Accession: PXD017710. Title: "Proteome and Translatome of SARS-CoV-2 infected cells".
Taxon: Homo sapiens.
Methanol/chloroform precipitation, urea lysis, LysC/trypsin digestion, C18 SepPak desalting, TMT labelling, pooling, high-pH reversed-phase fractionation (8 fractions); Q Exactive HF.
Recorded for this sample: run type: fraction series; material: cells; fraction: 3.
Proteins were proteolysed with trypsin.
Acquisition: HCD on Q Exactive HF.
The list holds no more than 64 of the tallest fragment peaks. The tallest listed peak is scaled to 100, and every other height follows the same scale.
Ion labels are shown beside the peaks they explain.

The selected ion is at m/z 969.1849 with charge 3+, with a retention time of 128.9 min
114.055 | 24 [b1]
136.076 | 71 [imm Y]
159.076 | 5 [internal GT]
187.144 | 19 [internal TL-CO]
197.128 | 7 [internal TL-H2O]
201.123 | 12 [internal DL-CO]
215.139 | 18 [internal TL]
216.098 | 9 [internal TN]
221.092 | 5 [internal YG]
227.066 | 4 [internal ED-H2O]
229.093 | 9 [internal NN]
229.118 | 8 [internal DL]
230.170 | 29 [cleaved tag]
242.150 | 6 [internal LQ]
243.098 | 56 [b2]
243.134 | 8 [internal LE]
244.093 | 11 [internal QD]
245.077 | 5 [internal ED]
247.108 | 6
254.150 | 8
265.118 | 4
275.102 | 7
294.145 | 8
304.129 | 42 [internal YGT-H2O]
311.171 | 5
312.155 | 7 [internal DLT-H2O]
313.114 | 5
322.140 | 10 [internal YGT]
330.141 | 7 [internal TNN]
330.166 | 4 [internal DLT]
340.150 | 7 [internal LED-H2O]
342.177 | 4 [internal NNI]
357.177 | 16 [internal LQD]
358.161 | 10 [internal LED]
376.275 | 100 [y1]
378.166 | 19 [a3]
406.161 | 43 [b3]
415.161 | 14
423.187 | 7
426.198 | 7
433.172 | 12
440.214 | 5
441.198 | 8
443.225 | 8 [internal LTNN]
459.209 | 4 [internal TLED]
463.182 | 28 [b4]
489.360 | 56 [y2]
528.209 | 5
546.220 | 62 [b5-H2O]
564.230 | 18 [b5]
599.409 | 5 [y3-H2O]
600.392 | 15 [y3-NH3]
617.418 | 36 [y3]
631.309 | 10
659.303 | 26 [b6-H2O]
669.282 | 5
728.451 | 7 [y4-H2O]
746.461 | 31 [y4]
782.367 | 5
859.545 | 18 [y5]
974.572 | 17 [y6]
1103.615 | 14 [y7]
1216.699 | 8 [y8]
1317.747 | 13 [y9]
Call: [Acetyl]-AEYGTLLQDLTNNITLEDLEQLK[TMT6plex], 99%
Mods: acetylation on the N-terminus and a TMT 6/10/11-plex tag on K23 | Share of listed intensity explained: 89% | Bonds covered: 14 of 22 | Species: Homo sapiens